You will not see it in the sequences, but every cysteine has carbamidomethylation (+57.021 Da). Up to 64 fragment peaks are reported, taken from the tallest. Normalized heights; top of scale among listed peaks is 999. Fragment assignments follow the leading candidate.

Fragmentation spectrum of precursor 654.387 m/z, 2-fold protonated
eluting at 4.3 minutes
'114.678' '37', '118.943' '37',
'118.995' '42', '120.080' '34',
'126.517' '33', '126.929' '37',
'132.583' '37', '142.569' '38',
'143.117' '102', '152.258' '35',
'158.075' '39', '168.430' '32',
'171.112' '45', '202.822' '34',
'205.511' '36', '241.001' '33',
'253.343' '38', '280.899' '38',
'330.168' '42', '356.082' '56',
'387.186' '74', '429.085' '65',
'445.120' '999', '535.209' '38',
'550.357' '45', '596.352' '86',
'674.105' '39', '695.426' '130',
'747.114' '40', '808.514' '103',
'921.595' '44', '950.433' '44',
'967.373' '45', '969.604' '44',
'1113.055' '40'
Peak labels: 143.117 -> a2, 171.112 -> b2, 330.168 -> internal-ITD, 387.186 -> b4, 596.352 -> y5, 695.426 -> y6, 808.514 -> y7, 921.595 -> y8
Hits: {"GITDILVVDNLK[Label:13C(6)15N(2)]": 0.85}
Modified residues: a heavy SILAC label on K12
Molecular formula: C52[13C]6H102N12[15N]2O19
Share of listed intensity explained: 24%
Bond coverage: 5 of 11
Neutral mass: 1306.759 Da

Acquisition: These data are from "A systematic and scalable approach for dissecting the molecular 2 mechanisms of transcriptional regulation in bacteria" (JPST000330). The sample material stems from Escherichia coli. The study combines massively parallel reporter assays, DNA affinity chromatography with SILAC mass spectrometry, and information-theoretic modelling to dissect bacterial promoters in Escherichia coli. Promoter DNA regions, such as those of dgoR and purT, are used as baits to identify the transcription factors that bind them, with scrambled DNA as a control. Protease used: trypsin. Data were collected with HCD fragmentation on LTQ Orbitrap Elite.